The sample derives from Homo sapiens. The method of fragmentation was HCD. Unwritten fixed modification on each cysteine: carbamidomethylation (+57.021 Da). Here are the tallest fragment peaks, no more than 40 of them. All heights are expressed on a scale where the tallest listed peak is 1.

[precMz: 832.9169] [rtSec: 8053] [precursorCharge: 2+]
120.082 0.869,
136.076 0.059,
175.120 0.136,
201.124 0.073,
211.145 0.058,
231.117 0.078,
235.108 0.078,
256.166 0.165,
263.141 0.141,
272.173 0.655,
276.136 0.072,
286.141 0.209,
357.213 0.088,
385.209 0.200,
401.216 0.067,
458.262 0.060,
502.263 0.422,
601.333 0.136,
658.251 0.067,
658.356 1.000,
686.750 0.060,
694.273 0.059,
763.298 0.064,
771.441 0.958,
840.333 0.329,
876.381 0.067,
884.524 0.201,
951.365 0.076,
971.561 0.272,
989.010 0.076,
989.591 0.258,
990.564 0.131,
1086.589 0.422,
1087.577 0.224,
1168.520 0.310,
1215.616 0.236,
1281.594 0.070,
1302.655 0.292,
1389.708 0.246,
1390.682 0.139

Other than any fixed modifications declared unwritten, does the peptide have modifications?
No, none to report.

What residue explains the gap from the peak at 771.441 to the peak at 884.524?
The spacing of 113.083 matches leucine or isoleucine (L/I), whose residue mass is 113.084.

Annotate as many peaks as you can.
y1 = 175.12, y2 = 272.17, y3 = 401.22, y4 = 502.26, y5 = 601.33, y6 = 658.36, y7 = 771.44, y8 = 884.52, y9 = 971.56, y10 = 1086.59, y11 = 1215.62, y12 = 1302.66, y13 = 1389.71, b3 = 276.14, b7 = 694.27, b8-H2O = 763.30, b9-H2O = 876.38, int SI = 201.12, int FS = 235.11, immonium F = 120.08

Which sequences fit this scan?
AGFSSEDSIIGVTEPR (prob. 0.99)

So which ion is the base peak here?
The peak at m/z 658.356 is y6: the last 6 residues (GVTEPR), charge 1+.